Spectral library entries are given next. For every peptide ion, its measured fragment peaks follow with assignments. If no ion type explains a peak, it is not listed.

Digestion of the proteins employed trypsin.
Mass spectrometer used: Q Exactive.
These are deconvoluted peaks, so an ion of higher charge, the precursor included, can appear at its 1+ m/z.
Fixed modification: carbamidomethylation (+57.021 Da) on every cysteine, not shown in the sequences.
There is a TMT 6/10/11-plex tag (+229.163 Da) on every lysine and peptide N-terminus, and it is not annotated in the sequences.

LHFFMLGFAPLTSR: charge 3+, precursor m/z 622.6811
(120.081, 100.0) (imm. F)
(158.092, 4.5) (y1-17)
(169.097, 2.3) (AP internal)
(175.119, 11.8) (y1)
(177.102, 3.5) (GF-28 internal)
(183.149, 6.0) (PL-28 internal)
(205.097, 2.1) (GF internal)
(211.144, 7.7) (PL internal)
(230.170, 29.6) (whole tag)
(240.660, 11.0) (b2^2)
(276.134, 2.4) (GFA internal)
(294.181, 2.0) (PLT-18 internal)
(312.192, 3.5) (PLT internal)
(315.259, 5.6) (a1)
(343.254, 14.5) (b1)
(346.172, 2.0) (y3-17)
(363.199, 3.5) (y3)
(452.318, 7.0) (a2)
(453.249, 2.4) (b5^2)
(476.282, 4.2) (y4)
(480.313, 70.1) (b2)
(556.309, 5.7) (y5-17)
(573.335, 21.9) (y5)
(599.386, 9.5) (a3)
(627.381, 60.7) (b3)
(644.372, 5.6) (y6)
(746.454, 22.2) (a4)
(774.449, 33.5) (b4)
(791.439, 5.0) (y7)
(848.462, 24.9) (y8)
(905.490, 3.7) (b5)
(961.546, 6.7) (y9)
(1092.583, 3.0) (y10)
Estimated probability: 99%